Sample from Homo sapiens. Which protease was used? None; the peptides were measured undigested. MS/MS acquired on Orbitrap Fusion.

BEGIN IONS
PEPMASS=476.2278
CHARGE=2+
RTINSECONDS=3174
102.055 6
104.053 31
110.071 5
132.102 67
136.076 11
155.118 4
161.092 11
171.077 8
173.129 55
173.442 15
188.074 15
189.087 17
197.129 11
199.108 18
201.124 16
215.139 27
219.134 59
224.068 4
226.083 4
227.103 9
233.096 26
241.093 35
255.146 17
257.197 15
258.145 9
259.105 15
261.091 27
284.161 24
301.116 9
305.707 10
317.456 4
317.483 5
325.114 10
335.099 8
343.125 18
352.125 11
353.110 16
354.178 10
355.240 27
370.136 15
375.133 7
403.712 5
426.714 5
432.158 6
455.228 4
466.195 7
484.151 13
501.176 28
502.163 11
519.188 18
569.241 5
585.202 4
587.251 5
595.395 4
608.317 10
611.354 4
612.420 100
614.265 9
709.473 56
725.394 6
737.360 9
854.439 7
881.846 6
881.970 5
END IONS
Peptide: MENGSITSI
Match probability: 0.99
Mods: none
Precursor mass error: +3.3 ppm
Share of listed intensity explained: 36%
Backbone bonds with an ion: 6 of 8
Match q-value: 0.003
Taxon: Homo sapiens
Residues the ladder does not order: M1-E2, I6-T7
Annotation: y1 at 132.102; y2 at 219.134; internal NGS-H2O at 241.093; imm(M) at 104.053; b5-H2O at 501.176; b2 at 261.091; a2 at 233.096; b5 at 519.188; y2-H2O at 201.124; internal NGS at 259.105; b5-NH3 at 502.163; b6-H2O at 614.265; internal GSI at 258.145; internal ENG at 301.116; b3 at 375.133; imm(E) at 102.055; b4 at 432.158